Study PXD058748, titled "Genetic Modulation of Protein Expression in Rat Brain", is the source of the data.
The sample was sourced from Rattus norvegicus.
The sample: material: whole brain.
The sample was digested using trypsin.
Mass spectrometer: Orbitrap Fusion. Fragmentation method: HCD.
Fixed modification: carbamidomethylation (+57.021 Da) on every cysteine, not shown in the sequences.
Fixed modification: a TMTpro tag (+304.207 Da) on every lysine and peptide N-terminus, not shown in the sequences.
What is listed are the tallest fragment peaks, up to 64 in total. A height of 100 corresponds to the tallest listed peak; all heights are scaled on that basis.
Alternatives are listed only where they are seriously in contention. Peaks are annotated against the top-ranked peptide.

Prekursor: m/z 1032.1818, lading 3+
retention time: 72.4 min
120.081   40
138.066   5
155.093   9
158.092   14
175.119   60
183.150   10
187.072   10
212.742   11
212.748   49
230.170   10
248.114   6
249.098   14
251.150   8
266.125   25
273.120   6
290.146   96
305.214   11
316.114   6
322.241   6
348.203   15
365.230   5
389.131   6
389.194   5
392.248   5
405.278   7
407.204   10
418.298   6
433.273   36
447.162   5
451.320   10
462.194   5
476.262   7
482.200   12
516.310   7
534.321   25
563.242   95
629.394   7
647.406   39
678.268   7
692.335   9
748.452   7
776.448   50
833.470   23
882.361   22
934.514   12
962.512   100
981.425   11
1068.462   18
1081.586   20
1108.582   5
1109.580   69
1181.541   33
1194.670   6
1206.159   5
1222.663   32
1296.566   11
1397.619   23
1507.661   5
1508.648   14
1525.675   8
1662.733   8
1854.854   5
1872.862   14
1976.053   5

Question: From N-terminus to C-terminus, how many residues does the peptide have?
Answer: 25 residues in total.

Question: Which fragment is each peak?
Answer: 175.12 -> y1 +R, 290.15 -> y2 +D, 462.19 -> y4 +GD, 563.24 -> y5 +T, 678.27 -> y6 +D, 882.36 -> y8 +GF, 981.43 -> y9 +V, 1068.46 -> y10 +S, 1181.54 -> y11 +L, 1296.57 -> y12 +D, 1397.62 -> y13 +T, 1525.68 -> y14 +Q, 1662.73 -> y15 +H, 1872.86 -> y17 +PL, 433.27 -> b1 +Q, 534.32 -> b2 +T, 647.41 -> b3 +L, 776.45 -> b4 +E, 833.47 -> b5 +G, 962.51 -> b6 +E, 1109.58 -> b7 +F, 1222.66 -> b8 +I, 158.09 -> y1-NH3, 273.12 -> y2-NH3, 1507.66 -> y14-H2O, 1508.65 -> y14-NH3, 1854.85 -> y17-H2O, 516.31 -> b2-H2O, 629.39 -> b3-H2O, 405.28 -> a1, 748.45 -> a4, 934.51 -> a6, 1081.59 -> a7, 1194.67 -> a8, 187.07 -> internal-EG, 251.15 -> internal-LH, 266.13 -> internal-HQ, 316.11 -> internal-EGE, 348.20 -> internal-PLH, 389.13 -> internal-DTGD, 476.26 -> internal-PLHQ, 482.20 -> internal-HQTD, 692.34 -> internal-PLHQTD, 120.08 -> immonium F, 305.21 -> tag ion

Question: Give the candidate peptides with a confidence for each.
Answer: QTLEGEFIPLHQTDLSVGFDTGDDR 99%

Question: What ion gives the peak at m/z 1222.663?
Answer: The ion b8 gives the peak at m/z 1222.663; it corresponds to the first 8 residues (QTLEGEFI), charge 1+.